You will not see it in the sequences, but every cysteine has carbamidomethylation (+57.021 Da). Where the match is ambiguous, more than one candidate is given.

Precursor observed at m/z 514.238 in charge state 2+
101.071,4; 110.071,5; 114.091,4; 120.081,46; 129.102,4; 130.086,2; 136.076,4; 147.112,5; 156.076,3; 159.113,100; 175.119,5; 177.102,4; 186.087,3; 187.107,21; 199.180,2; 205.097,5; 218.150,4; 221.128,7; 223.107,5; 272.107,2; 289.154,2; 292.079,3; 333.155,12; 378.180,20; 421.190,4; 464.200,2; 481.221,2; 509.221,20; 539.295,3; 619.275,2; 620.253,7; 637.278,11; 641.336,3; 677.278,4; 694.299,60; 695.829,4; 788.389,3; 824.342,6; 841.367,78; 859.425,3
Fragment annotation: y1 at 147.112, y2 at 218.150, y3 at 378.180, y4 at 509.221, y5 at 637.278, y6 at 694.299, y7 at 841.367, y7^2 at 421.190, b2 at 187.107, y1-H2O at 129.102, y1-NH3 at 130.086, y5-NH3 at 620.253, y6-NH3 at 677.278, y7-NH3 at 824.342, a2 at 159.113, int(FG-CO) at 177.102, int(GQ) at 186.087, int(FG) at 205.097, int(MC) at 292.079, int(FGQ) at 333.155, imm. Q at 101.071, imm. F at 120.081
Putative peptide: SVFGQMCAK 99%
Molecular formula: C43H70N12O13S2
Intensity explained: 88%
Bond coverage: 7 of 8

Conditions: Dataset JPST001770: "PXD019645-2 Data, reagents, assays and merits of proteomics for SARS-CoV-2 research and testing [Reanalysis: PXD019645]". The peptides come from proteins digested with trypsin. Instrument for these spectra: Orbitrap Fusion Lumos.